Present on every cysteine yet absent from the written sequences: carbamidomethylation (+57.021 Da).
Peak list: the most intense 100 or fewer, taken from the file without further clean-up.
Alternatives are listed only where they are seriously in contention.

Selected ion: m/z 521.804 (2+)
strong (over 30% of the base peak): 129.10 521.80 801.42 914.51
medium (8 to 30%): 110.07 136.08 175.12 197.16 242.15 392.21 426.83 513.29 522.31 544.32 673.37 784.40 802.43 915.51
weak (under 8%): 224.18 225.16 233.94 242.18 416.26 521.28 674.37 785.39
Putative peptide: KLQEQLQR
Confidence: near certain
Not ruled out: -
Monoisotopic mass: 1041.5931 Da
Intensity explained: 68%
Bond coverage: 6 of 7
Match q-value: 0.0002
Measured neutral mass: 1041.593 Da
Stretches of unproven order: L6-Q7
Annotation: 801.42 [y6], 521.80 [p++], 914.51 [y7], 673.37 [y5], 915.51 [y7 M+1], 522.31 [p++ M+1], 802.43 [y6 M+1], 175.12 [y1], 544.32 [y4], 513.29 [p-NH3++], 392.21 [y6-H2O++], 784.40 [y6-NH3], 242.15 [internal LQ], 416.26 [y3], 674.37 [y5 M+1], 242.18 [b2], 224.18 [b2-H2O], 225.16 [b2-NH3]

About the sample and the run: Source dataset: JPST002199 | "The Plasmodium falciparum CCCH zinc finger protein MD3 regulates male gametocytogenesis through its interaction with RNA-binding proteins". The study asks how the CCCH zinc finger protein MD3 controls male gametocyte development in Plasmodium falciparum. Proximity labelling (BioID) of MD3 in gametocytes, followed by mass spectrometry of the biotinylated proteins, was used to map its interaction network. The sample: organism: Plasmodium falciparum. The peptides come from proteins digested with trypsin. Fragmentation was done with HCD.